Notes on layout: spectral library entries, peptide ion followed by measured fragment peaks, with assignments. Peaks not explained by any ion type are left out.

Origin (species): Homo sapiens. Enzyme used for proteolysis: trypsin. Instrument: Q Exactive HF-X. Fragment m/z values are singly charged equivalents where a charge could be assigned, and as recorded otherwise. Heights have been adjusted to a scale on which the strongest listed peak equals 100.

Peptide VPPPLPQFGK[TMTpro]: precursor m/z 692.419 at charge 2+
[
(120.081 : 9.1) = Imm-F
(167.118 : 5.8) = internal-PP-CO
(169.134 : 38.8) = a2
(183.149 : 8.8) = internal-PL-CO
(195.113 : 17.2) = internal-PP
(197.129 : 28.8) = b2
(211.144 : 5.4) = internal-PL
(226.119 : 13.3) = internal-PQ
(294.181 : 6.2) = b3
(305.214 : 29.1) = tag ion
(308.197 : 20.5) = internal-PPL
(405.250 : 22.4) = internal-PPPL
(451.321 : 40.7) = y1
(508.342 : 22.2) = y2
(655.411 : 32.1) = y3
(783.470 : 5.7) = y4
(880.522 : 95.4) = y5
(993.608 : 6.1) = y6
(1090.657 : 14.6) = y7
(1187.712 : 100.0) = y8
(1284.766 : 13.4) = y9
]
ID confidence: 99%

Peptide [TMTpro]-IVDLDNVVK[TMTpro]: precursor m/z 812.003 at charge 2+
[
(305.214 : 49.6) = tag ion
(390.304 : 28.8) = a1
(418.299 : 54.9) = b1
(451.321 : 100.0) = y1
(517.368 : 21.2) = b2
(550.389 : 41.3) = y2
(632.395 : 45.4) = b3
(649.458 : 7.5) = y3
(745.478 : 11.1) = b4
(763.501 : 25.4) = y4
(860.507 : 37.2) = b5
(878.526 : 9.9) = y5
(974.548 : 39.0) = b6
(991.613 : 15.0) = y6
(1045.624 : 8.5) = a7
(1073.618 : 27.1) = b7
(1106.640 : 7.7) = y7
(1172.685 : 14.6) = b8
(1205.709 : 10.8) = y8
(1623.001 : 41.9) = precursor
]
ID confidence: 99%

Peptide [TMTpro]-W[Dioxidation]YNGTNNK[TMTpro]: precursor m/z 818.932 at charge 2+
[
(305.214 : 69.0) = tag ion
(451.321 : 67.4) = y1
(523.285 : 100.0) = b1
(565.363 : 25.0) = y2
(679.408 : 28.1) = y3
(686.349 : 21.0) = b2
(800.392 : 29.6) = b3
(810.423 : 18.7) = precursor-NH3^2+
(837.477 : 24.6) = y5
(951.519 : 26.5) = y6
(958.459 : 29.1) = b5
(1072.501 : 12.3) = b6
(1114.583 : 64.0) = y7
(1186.548 : 11.2) = b7
(1636.859 : 64.2) = precursor
]
ID confidence: 90%

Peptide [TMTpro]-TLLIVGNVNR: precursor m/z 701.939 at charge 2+
[
(158.092 : 7.8) = y1-NH3
(175.119 : 43.9) = y1
(271.140 : 8.5) = internal-VGN
(272.135 : 16.5) = y2-NH3
(305.214 : 17.2) = tag ion
(406.262 : 21.5) = b1
(485.247 : 8.4) = y4-NH3
(519.347 : 17.8) = b2
(559.295 : 10.9) = y5
(632.432 : 42.8) = b3
(658.364 : 14.6) = y6
(745.515 : 36.0) = b4
(771.447 : 16.0) = y7
(844.585 : 7.4) = b5
(884.532 : 15.6) = y8
(997.616 : 20.6) = y9
(1015.648 : 6.9) = b7
(1402.871 : 100.0) = precursor
]
ID confidence: 99%

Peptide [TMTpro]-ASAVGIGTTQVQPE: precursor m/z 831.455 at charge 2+
[
(148.061 : 13.8) = y1
(228.135 : 7.4) = internal-QV
(230.114 : 12.8) = internal-TQ
(245.113 : 100.0) = y2
(305.214 : 7.1) = tag ion
(329.182 : 4.2) = internal-TQV
(355.162 : 19.7) = y3-H2O
(376.252 : 12.8) = b1
(463.285 : 8.9) = b2
(506.327 : 4.8) = a3
(534.322 : 30.8) = b3
(605.396 : 4.8) = a4
(633.391 : 43.8) = b4
(690.412 : 86.6) = b5
(775.501 : 9.1) = a6
(803.496 : 51.9) = b6
(860.518 : 28.8) = b7
(943.555 : 7.2) = b8-H2O
(961.566 : 9.8) = b8
(1044.602 : 14.8) = b9-H2O
(1062.614 : 4.3) = b9
(1172.661 : 6.9) = b10-H2O
(1190.672 : 8.8) = b10
(1289.740 : 6.4) = b11
]
ID confidence: 99%